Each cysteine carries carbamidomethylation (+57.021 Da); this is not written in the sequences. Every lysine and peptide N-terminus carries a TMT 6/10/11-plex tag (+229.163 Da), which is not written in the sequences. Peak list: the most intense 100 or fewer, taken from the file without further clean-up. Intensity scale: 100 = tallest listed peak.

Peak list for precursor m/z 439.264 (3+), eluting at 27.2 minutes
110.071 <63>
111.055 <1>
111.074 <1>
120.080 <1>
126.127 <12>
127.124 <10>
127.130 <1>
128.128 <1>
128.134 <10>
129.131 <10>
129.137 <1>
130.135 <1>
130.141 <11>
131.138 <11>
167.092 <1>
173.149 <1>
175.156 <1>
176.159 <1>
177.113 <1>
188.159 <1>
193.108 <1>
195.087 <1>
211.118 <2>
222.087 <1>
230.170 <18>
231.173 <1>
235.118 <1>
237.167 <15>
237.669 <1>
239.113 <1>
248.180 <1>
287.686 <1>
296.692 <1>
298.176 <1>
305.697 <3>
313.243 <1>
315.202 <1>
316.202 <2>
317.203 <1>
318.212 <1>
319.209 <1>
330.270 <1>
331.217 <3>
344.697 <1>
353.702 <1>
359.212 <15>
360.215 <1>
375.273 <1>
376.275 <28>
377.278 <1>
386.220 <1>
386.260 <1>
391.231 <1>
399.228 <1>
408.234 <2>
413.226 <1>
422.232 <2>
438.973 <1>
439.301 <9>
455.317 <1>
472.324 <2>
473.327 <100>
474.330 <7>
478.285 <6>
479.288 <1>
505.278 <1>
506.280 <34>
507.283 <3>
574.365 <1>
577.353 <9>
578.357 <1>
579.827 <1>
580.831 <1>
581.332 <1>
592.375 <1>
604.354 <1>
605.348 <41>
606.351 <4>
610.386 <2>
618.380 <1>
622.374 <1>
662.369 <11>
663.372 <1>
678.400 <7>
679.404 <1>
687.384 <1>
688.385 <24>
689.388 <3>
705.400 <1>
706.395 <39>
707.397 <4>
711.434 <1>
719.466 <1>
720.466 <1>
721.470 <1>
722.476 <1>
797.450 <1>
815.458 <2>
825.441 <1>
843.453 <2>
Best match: EFVTHPK
Posterior probability: 0.99
Close rivals: none close
Calculated monoisotopic mass: 1314.7702 Da
Share of listed intensity explained: 89%
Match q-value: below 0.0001
Protein: Cytosol aminopeptidase (LAP3, A0ABI7ZES9)
Location: 488-494
Protein's organism: Felis catus
Measured neutral mass: 1314.770 Da
Residues whose order the peaks leave open: none
Fragment ions:
- 110.07: immonium H
- 111.07: immonium H isotope
- 120.08: immonium F
- 126.13: reporter
- 127.12: reporter
- 127.13: reporter
- 128.13: reporter
- 128.13: reporter
- 129.13: reporter
- 129.14: reporter
- 130.14: reporter
- 130.14: reporter
- 131.14: reporter
- 211.12: internal TH-CO
- 230.17: intact tag
- 231.17: intact tag isotope
- 235.12: internal HP
- 237.17: y2 2+
- 237.67: y2 2+ isotope
- 239.11: internal TH
- 305.70: y3 2+
- 331.22: a1
- 359.21: b1
- 360.22: b1 isotope
- 376.28: y1
- 377.28: y1 isotope
- 413.23: b5-H2O 2+
- 422.23: b5 2+
- 455.32: y2-H2O
- 473.33: y2
- 474.33: y2 isotope
- 478.29: a2
- 479.29: a2 isotope
- 506.28: b2
- 507.28: b2 isotope
- 577.35: a3
- 578.36: a3 isotope
- 592.38: y3-H2O
- 605.35: b3
- 606.35: b3 isotope
- 610.39: y3
- 678.40: a4
- 679.40: a4 isotope
- 688.39: b4-H2O
- 689.39: b4-H2O isotope
- 706.40: b4
- 707.40: b4 isotope
- 711.43: y4
- 815.46: a5
- 825.44: b5-H2O
- 843.45: b5

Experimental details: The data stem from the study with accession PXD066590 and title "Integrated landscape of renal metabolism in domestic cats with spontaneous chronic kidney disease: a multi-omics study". Species sampled: Felis catus. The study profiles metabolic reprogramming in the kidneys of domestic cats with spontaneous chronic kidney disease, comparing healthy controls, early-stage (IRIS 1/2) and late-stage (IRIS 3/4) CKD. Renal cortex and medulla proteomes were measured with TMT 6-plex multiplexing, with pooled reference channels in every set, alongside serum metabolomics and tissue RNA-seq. Experimental condition: material: kidney cortex. The digest was prepared with trypsin. Measured on Orbitrap Fusion Lumos.